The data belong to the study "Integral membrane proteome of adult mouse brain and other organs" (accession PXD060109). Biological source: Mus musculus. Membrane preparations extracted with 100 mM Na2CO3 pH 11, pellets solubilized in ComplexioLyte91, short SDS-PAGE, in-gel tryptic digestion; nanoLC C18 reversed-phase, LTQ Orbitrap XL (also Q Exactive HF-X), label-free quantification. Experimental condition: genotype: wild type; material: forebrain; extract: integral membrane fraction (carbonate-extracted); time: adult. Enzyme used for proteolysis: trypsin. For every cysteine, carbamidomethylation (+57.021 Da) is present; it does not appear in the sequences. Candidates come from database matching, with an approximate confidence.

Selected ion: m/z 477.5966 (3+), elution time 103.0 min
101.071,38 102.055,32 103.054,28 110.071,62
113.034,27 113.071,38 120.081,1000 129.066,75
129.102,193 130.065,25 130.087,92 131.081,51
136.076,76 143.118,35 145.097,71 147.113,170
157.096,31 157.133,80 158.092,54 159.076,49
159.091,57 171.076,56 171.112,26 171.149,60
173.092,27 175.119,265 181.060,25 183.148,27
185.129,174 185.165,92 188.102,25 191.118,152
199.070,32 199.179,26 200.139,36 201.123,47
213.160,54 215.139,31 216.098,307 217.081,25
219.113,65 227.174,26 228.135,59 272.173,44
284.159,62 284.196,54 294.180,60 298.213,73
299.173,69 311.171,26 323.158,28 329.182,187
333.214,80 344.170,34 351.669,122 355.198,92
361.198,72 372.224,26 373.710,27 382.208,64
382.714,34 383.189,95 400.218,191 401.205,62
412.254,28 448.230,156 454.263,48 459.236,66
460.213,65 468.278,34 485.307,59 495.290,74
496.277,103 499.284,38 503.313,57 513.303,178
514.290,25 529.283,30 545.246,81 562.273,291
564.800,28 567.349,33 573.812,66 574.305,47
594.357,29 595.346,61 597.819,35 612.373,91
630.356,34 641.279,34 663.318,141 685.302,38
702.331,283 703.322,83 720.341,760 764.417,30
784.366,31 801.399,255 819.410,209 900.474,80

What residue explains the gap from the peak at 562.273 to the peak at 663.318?
The gap amounts to 101.045; the matching residue is threonine (T) at residue mass 101.048.

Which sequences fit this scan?
TNLALVVGTNSWR
Estimated confidence: 99%

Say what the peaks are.
720.341 is y6, 216.098 is b2, 562.273 is y4, 702.331 is y6-H2O, 175.119 is y1, 801.399 is y7-H2O, 819.410 is y7, 129.102 is int(VG-CO), 400.218 is b4, 329.182 is b3, 513.303 is b5, 185.129 is int(LA), 448.230 is y3, 663.318 is y5, 351.669 is y6-H2O(2+), 496.277 is b5-NH3, 383.189 is b4-NH3, 185.165 is int(LV-CO), 612.373 is b6, 703.322 is y6-NH3, 545.246 is y4-NH3, 157.133 is int(LA-CO), 900.474 is y8-H2O, 495.290 is b5-H2O, 298.213 is int(LAL), 361.198 is y2, 299.173 is int(NLA), 382.208 is b4-H2O, 401.205 is y7-H2O(2+), 595.346 is b6-NH3, 228.135 is int(NL), 485.307 is a5, 159.091 is W immonium, 158.092 is y1-NH3, 213.160 is int(LV), 284.196 is int(ALV), 131.081 is int(GT-CO), 159.076 is int(GT), 200.139 is int(NL-CO), 344.170 is y2-NH3, 199.070 is b2-NH3, 157.096 is int(VG), 594.357 is b6-H2O, 323.158 is y5-H2O(2+), 412.254 is int(NLAL), 372.224 is a4, 311.171 is b3-H2O, 188.102 is a2

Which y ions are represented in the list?
y1, y2, y3, y4, y5, y6 and y7.

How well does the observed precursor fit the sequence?
Computed m/z 477.5965, giving +0.1 ppm error.